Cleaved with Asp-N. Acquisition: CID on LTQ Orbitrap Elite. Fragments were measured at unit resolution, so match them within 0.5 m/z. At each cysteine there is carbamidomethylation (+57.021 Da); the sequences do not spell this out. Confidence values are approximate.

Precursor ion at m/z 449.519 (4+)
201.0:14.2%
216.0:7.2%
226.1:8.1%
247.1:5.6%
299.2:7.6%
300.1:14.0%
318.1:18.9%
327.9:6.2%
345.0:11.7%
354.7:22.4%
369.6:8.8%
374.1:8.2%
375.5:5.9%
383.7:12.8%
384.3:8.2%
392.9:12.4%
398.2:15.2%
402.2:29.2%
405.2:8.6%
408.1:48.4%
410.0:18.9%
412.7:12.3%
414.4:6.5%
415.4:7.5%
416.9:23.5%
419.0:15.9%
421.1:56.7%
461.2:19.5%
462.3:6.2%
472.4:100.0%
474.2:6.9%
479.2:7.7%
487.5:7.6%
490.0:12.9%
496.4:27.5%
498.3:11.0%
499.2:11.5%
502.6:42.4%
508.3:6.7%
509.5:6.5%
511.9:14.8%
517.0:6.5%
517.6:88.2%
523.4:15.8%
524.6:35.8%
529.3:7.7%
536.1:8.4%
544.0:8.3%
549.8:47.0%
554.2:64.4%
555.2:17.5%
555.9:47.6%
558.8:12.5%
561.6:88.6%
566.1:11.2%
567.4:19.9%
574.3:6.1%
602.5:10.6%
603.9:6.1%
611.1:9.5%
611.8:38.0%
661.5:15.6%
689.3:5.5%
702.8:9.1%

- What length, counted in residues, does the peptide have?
  15 residues in total.

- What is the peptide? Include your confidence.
  DLLRRLNPKDISKNL [99%]

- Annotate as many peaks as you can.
  374.1 -> y3 | 461.2 -> y4 | 574.3 -> y5 | 689.3 -> y6 | 498.3 -> b4 | 327.9 -> b5 2+ | 384.3 -> b6 2+ | 490.0 -> b8 2+ | 554.2 -> b9 2+ | 611.8 -> b10 2+ | 408.1 -> b10 3+ | 517.6 -> b13 3+ | 462.3 -> y4 M+1

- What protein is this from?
  F-actin-capping protein subunit beta (acp2, Q9HGP5), residues 9 to 23.

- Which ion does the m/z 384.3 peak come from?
  m/z: 384.3 | Ion: b6 2+ | Description: the first 6 residues (DLLRRL), charge 2+

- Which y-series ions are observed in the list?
  y3, y4, y5 and y6.

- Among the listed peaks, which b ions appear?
  b4, b5, b6, b8, b9, b10 and b13.